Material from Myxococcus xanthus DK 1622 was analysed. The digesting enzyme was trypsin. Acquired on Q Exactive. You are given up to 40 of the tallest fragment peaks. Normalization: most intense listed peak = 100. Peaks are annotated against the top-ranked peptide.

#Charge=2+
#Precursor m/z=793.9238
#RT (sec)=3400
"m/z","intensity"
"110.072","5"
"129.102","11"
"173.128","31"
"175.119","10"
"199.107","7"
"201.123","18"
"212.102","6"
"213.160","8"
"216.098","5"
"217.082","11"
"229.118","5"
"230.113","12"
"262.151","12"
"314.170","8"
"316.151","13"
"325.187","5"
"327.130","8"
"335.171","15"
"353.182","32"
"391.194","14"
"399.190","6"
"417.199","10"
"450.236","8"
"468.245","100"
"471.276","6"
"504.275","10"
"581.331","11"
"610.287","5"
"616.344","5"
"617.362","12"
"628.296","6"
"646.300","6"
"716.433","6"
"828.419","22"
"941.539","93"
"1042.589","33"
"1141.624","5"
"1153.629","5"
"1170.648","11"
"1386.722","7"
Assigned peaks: y8 (941.539), y9 (1042.589), a2 (173.128), b2 (201.123), y3 (391.194), b3 (316.151), y5 (617.362), y2 (262.151), internal-TQ (230.113), internal-DT (217.082), y10 (1170.648), y1 (175.119), y4 (504.275), b4 (417.199), internal-VL (213.160), internal-TP (199.107), y12 (1386.722), y8++ (471.276), b6-H2O (628.296), b4-H2O (399.190), y6 (716.433), internal-TQ-H2O (212.102), b6 (646.300), internal-PQV (325.187), internal-LD (229.118), y10-NH3 (1153.629)
Proposed peptide: SLDTQTPQVLIESR 0.99
Mods: none
Mass error: +1.2 ppm
Share of listed intensity explained: 60%
Backbone bonds with an ion: 11 of 13
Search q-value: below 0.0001
Organism: Myxococcus xanthus
Measured neutral mass: 1585.833 Da
Residues the ladder does not order: S1-L2, P7-Q8